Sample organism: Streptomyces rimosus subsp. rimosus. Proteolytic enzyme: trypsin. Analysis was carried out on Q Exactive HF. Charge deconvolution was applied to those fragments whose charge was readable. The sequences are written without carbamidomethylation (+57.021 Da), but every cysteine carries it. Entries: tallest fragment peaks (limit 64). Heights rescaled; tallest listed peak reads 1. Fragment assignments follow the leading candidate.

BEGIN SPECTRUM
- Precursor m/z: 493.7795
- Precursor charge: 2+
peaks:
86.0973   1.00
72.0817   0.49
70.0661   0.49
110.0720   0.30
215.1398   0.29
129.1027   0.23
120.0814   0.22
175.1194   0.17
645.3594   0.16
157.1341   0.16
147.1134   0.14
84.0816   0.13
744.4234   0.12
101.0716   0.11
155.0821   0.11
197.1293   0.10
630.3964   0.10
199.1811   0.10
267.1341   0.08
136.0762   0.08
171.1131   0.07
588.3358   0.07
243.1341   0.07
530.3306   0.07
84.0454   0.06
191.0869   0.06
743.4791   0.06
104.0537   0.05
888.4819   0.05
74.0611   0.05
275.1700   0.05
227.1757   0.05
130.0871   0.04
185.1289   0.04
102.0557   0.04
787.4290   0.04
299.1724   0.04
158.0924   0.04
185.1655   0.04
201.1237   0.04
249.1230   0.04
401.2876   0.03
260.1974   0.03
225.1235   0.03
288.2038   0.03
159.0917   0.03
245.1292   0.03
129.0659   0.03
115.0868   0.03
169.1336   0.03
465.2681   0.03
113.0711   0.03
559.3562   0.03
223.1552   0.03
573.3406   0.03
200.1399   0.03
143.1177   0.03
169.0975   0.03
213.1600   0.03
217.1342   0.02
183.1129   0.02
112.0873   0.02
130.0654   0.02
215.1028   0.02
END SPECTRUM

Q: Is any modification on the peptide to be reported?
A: None to report.

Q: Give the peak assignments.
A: y1 +R (175.1194), y2 +L (288.2038), y3 +L (401.2876), y4 +E (530.3306), y5 +D (645.3594), y6 +V (744.4234), b2 +EI (243.1341), y1-NH3 (158.0924), b2-H2O (225.1235), a1 (102.0557), a2 (215.1398), internal IV-CO (185.1655), internal LL-CO (199.1811), internal IV (213.1600), internal VD (215.1028), internal LL (227.1757), immonium V (72.0817), immonium E-H2O (84.0454), immonium L/I (86.0973), immonium R-NH3 (112.0873)

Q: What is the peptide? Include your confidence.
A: EIVDELLR 99%

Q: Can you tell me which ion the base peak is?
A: The peak at m/z 86.0973 is assigned to immonium L/I, which represents the immonium ion of leucine or isoleucine.

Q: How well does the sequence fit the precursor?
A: 0.0 ppm, based on a calculated m/z of 493.7795.